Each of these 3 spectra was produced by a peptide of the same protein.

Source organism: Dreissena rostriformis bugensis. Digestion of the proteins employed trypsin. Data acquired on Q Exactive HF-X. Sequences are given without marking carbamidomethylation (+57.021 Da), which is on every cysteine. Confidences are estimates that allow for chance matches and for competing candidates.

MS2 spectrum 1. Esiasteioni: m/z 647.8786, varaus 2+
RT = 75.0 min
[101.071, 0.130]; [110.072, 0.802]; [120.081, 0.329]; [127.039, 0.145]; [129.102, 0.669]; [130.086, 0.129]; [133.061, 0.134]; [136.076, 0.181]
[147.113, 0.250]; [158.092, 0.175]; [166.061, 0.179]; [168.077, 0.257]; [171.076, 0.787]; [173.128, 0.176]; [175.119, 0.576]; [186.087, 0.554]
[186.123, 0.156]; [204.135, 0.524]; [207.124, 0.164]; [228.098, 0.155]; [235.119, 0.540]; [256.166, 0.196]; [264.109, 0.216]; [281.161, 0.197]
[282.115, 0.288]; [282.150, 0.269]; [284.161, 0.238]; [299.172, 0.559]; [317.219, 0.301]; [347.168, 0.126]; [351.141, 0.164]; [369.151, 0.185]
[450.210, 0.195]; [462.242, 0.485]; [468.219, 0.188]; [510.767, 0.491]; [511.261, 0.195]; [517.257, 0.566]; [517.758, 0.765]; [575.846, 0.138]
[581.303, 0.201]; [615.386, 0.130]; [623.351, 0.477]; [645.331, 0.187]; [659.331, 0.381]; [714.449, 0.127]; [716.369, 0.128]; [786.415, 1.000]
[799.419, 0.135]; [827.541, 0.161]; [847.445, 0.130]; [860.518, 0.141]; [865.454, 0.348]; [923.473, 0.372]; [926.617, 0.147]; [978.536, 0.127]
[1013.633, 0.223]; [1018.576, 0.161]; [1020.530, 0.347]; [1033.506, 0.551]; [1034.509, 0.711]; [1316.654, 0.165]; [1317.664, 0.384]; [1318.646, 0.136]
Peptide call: SGHSVLVNALIGK
Posterior probability: 0.99
Marked peaks: 110.072 Imm-H, 129.102 y1-18, 130.086 y1-17, 147.113 y1, 186.123 y2-18, 204.135 y2, 264.109 b3-18, 282.115 b3, 282.150 b6-18^2+, 299.172 int NAL, 317.219 y3, 351.141 b4-18, 369.151 b4, 450.210 b5-18, 468.219 b5, 575.846 y11^2+, 581.303 b6, 615.386 y6, 714.449 y7, 827.541 y8, 847.445 b9-18, 865.454 b9, 926.617 y9, 978.536 b10, 1013.633 y10

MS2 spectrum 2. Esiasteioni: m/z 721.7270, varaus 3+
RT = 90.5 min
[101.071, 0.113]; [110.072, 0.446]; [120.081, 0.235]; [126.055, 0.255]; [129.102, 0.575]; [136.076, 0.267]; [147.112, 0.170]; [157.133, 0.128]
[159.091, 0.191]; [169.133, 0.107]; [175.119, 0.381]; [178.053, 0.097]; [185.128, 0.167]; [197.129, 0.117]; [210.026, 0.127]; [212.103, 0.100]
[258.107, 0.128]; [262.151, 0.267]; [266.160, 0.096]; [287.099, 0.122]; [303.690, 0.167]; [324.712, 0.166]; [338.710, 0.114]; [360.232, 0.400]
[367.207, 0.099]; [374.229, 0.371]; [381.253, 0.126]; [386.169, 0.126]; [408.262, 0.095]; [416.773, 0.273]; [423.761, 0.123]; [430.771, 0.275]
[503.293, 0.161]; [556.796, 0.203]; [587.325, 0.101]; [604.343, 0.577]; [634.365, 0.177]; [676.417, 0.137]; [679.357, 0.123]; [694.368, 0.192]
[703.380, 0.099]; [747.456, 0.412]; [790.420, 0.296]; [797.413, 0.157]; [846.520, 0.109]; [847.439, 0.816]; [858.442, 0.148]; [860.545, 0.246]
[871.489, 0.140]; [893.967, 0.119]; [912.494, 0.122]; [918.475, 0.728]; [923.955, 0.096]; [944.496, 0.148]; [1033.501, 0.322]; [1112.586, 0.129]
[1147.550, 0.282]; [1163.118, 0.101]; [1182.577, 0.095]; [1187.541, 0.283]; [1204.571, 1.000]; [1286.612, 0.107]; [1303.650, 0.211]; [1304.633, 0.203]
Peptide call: HKTPVIALVGNDAGWTQISR
Posterior probability: 0.99
Marked peaks: 101.071 Imm-Q, 110.072 Imm-H, 157.133 int IA-28, 159.091 Imm-W, 169.133 int PV-28, 175.119 y1, 185.128 int IA, 197.129 int PV, 262.151 y2, 266.160 b2, 287.099 int GND, 338.710 b6^2+, 367.207 b3, 374.229 b7^2+, 386.169 int VGND, 430.771 b8^2+, 503.293 y4, 604.343 y5, 676.417 b6, 747.456 b7, 790.420 y6, 847.439 y7, 860.545 b8, 918.475 y8, 1033.501 y9, 1147.550 y10, 1187.541 y11-17, 1204.571 y11, 1286.612 y12-17, 1303.650 y12

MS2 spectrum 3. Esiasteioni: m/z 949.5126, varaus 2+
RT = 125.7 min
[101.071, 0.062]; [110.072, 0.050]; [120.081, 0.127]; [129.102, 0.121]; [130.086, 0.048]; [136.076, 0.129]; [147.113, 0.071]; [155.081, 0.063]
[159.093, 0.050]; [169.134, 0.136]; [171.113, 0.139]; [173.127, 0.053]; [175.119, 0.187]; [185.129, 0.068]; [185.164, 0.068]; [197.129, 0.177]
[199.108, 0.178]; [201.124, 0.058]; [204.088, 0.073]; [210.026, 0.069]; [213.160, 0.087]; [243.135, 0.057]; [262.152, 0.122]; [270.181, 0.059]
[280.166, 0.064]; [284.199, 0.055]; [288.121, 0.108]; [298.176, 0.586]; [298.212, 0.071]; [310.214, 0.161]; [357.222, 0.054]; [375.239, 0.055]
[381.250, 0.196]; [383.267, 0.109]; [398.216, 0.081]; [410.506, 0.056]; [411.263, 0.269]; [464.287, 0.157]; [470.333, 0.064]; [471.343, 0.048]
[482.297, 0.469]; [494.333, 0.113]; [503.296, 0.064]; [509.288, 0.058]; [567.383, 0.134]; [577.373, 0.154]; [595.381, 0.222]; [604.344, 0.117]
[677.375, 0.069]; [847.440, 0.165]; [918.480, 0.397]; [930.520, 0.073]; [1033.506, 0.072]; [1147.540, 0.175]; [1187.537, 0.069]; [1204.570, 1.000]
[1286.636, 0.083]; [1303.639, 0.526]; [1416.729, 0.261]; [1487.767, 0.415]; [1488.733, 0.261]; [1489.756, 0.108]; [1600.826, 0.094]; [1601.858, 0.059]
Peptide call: TPVIALVGNDAGWTQISR
Posterior probability: 0.99
Marked peaks: 101.071 Imm-Q, 159.093 Imm-W, 169.134 int PV-28, 171.113 a2, 173.127 int IS-28, 175.119 y1, 185.129 int IA, 185.164 int VI-28, 197.129 int PV, 199.108 b2, 201.124 int IS, 213.160 int VI, 262.152 y2, 270.181 a3, 280.166 b3-18, 284.199 int VIA, 298.176 b3, 298.212 int IAL, 310.214 int PVI, 357.222 y3-18, 375.239 y3, 381.250 int PVIA, 383.267 a4, 411.263 b4, 464.287 b5-18, 482.297 b5, 494.333 int PVIAL, 503.296 y4, 567.383 a6, 577.373 b6-18, 595.381 b6, 604.344 y5, 847.440 y7, 918.480 y8, 1033.506 y9, 1147.540 y10, 1187.537 y11-17, 1204.570 y11, 1303.639 y12, 1416.729 y13, 1487.767 y14, 1600.826 y15

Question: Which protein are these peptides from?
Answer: 2-hydroxyacyl-CoA lyase 2 (DPMN_008518, A0A9D4RZ84, Dreissena polymorpha).

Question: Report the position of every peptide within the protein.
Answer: HKTPVIALVGNDAGWTQISR (152-171), TPVIALVGNDAGWTQISR (154-171), SGHSVLVNALIGK (225-237).

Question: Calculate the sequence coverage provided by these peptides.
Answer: Of the 247 residues in the protein, the peptides cover 33, or 13%.